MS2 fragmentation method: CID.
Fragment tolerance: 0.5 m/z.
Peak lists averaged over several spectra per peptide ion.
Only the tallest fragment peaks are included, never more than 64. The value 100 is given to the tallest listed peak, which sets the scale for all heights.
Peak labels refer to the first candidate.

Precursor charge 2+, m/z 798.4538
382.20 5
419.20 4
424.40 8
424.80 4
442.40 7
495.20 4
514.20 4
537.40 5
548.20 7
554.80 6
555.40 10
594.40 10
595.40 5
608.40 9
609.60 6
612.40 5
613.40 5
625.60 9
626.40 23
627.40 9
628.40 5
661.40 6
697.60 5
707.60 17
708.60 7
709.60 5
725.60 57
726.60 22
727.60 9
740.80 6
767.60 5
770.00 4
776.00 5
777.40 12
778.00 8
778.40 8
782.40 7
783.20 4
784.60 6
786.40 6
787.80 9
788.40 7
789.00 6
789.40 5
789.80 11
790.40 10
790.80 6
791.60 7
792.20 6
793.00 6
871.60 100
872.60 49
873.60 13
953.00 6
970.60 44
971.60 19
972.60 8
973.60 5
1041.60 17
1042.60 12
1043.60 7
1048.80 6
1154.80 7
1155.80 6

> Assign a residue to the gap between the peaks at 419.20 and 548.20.
Measured gap 129.00 versus residue mass 129.04: a match to glutamate (E).

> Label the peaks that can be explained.
y3 (419.20), b5-H2O (424.40), b5 (442.40), b6-H2O (537.40), y4 (548.20), b6 (555.40), b7-H2O (608.40), b7 (626.40), b7 iso1 (627.40), y5 (661.40), b8-H2O (707.60), b8-H2O iso1 (708.60), b8 (725.60), b8 iso1 (726.60), y14++ (770.00), prec-H2O++ (789.80), y7 (871.60), y7 iso1 (872.60), y8 (970.60), y8 iso1 (971.60), y9 (1041.60), y9 iso1 (1042.60), b11 (1048.80), y10 (1154.80), y10 iso1 (1155.80)

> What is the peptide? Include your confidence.
GIISALAVPLLEEDR (prob. 99%)